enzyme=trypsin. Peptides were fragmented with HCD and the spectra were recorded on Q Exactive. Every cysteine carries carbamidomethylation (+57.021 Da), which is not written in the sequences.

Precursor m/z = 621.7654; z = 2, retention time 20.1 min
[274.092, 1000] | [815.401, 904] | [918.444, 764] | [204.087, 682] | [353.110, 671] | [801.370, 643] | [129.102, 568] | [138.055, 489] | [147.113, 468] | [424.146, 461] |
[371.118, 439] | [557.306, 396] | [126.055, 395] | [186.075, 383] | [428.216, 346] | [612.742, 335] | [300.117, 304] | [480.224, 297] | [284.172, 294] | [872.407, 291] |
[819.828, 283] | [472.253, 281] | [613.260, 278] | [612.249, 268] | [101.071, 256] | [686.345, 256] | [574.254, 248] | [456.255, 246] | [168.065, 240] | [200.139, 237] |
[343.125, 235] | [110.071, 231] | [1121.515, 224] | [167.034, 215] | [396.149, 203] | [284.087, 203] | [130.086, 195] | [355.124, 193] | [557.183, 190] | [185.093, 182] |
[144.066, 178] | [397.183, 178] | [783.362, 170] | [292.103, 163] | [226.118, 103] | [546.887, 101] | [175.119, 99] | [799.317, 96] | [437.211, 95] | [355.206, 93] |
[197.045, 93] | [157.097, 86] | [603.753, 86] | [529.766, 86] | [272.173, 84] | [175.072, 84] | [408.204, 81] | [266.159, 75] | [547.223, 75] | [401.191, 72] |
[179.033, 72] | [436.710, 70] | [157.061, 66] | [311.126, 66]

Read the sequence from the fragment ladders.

Neutral mass 1241.516 Da (precursor m/z 621.7654, 2+).

Start at 19.018 (water plus a proton) and follow the y series from the C-terminus:
y1 147.113: +128.095 = K
y2 284.172: +137.059 = H
y3 355.206: +71.034 = A
y4 456.255: +101.049 = T
y5 557.306: +101.051 = T
y6 686.345: +129.039 = E
y7 801.370: +115.025 = D
y8 872.407: +71.037 = A
Remaining mass between the last y ion and MH+: 370.12 = a gap of unknown composition

b series, read from the N-terminus, beginning at a proton (1.007):
b ion 284.087: +283.080 = a gap of unknown composition
b ion 371.118: +87.031 = S
b ion 557.183: +186.065 = possibly W, or A + D, or E + G

Reading, N- to C-terminus: [gap 283.080]SADETTAHK (unresolved stretches are given as masses).

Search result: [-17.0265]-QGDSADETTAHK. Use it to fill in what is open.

Gap 283.080 -> [-17.0265]-QGD (283.080)
Total: 1241.516 Da calculated, 1241.516 Da from the precursor.

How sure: 0.99
Interpreted peaks:
imm Q: 101.071
imm H: 110.071
y1-H2O: 129.102
y1-NH3: 130.086
y1: 147.113
y2-H2O: 266.159
b3: 284.087
y2: 284.172
a4: 343.125
b4-H2O: 353.110
y3: 355.206
b4: 371.118
y7(2+): 401.191
b5-H2O: 424.146
y8(2+): 436.710
y4: 456.255
y9(2+): 480.224
b6: 557.183
y5: 557.306
y6: 686.345
y7-H2O: 783.362
y7: 801.370
y8: 872.407